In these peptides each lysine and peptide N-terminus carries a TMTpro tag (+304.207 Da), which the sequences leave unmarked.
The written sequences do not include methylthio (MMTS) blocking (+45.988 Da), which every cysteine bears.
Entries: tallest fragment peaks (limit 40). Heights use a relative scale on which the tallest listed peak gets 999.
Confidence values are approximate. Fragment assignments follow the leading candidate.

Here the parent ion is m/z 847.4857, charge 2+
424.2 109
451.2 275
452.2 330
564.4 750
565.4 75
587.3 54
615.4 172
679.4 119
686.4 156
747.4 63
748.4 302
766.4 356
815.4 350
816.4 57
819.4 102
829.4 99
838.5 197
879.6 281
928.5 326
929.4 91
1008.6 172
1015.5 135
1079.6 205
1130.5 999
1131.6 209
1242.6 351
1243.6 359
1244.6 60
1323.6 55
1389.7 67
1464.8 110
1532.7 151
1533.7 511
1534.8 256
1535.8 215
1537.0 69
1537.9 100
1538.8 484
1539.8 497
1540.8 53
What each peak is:
1130.5 → b7
564.4 → y2
1243.6 → b8
766.4 → y4
1242.6 → y8
815.4 → b4
452.2 → b1
928.5 → b5
879.6 → y5
451.2 → y1
1131.6 → b7 isotope
1079.6 → y7
838.5 → precursor-18^2
1008.6 → y6
615.4 → b2
686.4 → b3
1015.5 → b6
679.4 → y3
424.2 → a1
929.4 → b5 isotope
565.4 → y2 isotope
1244.6 → b8 isotope
816.4 → b4 isotope
587.3 → a2
Possible peptides:
1. FYAELSDLK | 0.99
Precursor error: -0.9 ppm
Source protein: EH domain-binding protein 1 (EHBP1, Q8NDI1)
Position in protein: 584-592
Measured neutral mass: 1692.957 Da
Residues the ladder does not order: none

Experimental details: Taxon: Homo sapiens. Sample conditions: strain: neuroblastoma cell line expressing inducible ALK-BirA*; material: cells; extract: streptavidin pull-down of biotinylated proteins. The proteins underwent trypsin digestion. Instrument = Orbitrap Fusion Lumos; fragmentation = CID. Fragment m/z values are accurate only to about 0.5.